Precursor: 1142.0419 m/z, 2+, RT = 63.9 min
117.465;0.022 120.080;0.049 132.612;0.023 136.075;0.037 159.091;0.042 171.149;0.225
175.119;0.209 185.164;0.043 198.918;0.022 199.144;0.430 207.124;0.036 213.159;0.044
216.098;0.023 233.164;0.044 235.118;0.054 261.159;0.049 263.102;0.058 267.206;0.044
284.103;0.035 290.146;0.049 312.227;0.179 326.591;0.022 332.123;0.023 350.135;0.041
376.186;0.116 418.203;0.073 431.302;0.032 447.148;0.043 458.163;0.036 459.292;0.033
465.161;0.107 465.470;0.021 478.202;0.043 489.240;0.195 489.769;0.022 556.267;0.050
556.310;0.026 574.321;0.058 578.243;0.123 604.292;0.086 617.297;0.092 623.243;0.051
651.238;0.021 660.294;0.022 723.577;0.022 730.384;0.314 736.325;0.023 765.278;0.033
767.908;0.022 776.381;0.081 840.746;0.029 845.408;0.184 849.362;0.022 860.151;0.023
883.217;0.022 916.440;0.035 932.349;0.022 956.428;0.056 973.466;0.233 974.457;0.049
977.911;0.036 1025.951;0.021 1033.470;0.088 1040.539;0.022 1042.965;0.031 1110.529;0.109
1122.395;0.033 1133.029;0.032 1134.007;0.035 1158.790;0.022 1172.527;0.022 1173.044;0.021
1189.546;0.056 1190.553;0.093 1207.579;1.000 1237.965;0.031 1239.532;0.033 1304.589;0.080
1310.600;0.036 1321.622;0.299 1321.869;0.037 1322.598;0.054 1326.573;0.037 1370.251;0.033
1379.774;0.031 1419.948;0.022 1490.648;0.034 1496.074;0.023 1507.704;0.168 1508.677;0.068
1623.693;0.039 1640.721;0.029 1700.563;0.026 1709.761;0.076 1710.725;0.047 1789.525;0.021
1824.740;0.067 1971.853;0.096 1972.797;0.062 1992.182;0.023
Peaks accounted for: {"imm(F)": 120.080, "imm(W)": 159.091, "a2": 171.149, "y1": 175.119, "internal VI-CO": 185.164, "b2": 199.144, "internal PH-CO": 207.124, "internal VI": 213.159, "internal IF-CO": 233.164, "internal PH": 235.118, "internal IF": 261.159, "internal FD": 263.102, "y2": 290.146, "b3": 312.227, "internal FDS-H2O": 332.123, "internal FDS": 350.135, "internal IFD": 376.186, "y3": 418.203, "a4": 431.302, "b4": 459.292, "internal FDSD": 465.161, "internal PHQD": 478.202, "y4": 489.240, "b5-H2O": 556.310, "b5": 574.321, "y10^2": 604.292, "y5": 617.297, "y6": 730.384, "b7": 776.381, "y7": 845.408, "y8": 973.466, "y16-NH3^2": 977.911, "y17^2": 1042.965, "y9": 1110.529, "p-H2O^2": 1133.029, "y10-NH3": 1190.553, "y10": 1207.579, "y11-NH3": 1304.589, "b11": 1310.600, "y11": 1321.622, "y12": 1507.704, "y14": 1709.761, "y16": 1971.853}
Top hit: VVIFDSDWNPHQDLQAQDR
Chance of being right: 0.99
Next best: none found
PTMs: none | Calculated monoisotopic mass: 2282.0716 Da | Precursor mass error: -1.0 ppm | Cleavages seen: 16 of 18 | Protein's organism: Homo sapiens | Neutral mass: 2282.069 Da

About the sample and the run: The sample derives from Homo sapiens. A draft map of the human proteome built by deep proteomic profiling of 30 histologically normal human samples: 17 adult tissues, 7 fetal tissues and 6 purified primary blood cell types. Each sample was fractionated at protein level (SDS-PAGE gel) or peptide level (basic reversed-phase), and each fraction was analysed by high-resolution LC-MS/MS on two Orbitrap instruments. Conditions of this sample: clinical group: histologically normal; time: adult; material: B cells; extract: basic reversed-phase peptide fractionation; method: basic reversed-phase fractionation, LTQ Orbitrap Elite; fraction: 17. Tandem mass spectra were obtained by HCD.